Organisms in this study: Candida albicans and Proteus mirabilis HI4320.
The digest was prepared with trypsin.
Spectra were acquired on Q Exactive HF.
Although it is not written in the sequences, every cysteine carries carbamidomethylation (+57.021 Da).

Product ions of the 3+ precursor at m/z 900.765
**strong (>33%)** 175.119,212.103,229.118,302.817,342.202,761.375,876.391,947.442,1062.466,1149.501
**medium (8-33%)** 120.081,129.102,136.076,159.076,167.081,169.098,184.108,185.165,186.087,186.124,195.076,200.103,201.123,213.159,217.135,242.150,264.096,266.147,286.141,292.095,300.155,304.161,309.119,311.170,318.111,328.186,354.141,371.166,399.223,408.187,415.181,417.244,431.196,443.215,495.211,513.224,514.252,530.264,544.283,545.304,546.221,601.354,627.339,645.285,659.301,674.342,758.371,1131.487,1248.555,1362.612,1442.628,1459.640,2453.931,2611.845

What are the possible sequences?
LDLVDAMIQGANPNVSDADSEQIER (confidence 0.99)

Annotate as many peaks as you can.
175.119: y1+; 184.108: internal NP-CO; 185.165: internal LV-CO; 186.087: internal QG; 201.123: a2+; 212.103: internal NP; 213.159: internal LV; 229.118: b2+; 242.150: internal IQ; 286.141: internal VDA; 304.161: y2+; 311.170: internal PNV; 318.111: internal DAM; 328.186: internal DLV; 342.202: b3+; 371.166: internal QGAN; 399.223: internal LVDA; 417.244: y3+; 431.196: internal DAMI; 443.215: internal DLVD; 545.304: y4+; 627.339: b6+; 674.342: y5+; 758.371: b7+; 761.375: y6+; 947.442: y8+; 1062.466: y9+; 1131.487: y10-H2O+; 1149.501: y10+; 1248.555: y11+; 1362.612: y12+; 1442.628: y13-NH3+

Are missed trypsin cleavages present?
No.

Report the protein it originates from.
Dihydroxy-acid dehydratase (ilvD, B4F1U3, Proteus mirabilis), residues 162 to 186.

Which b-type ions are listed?
b2, b3, b6 and b7.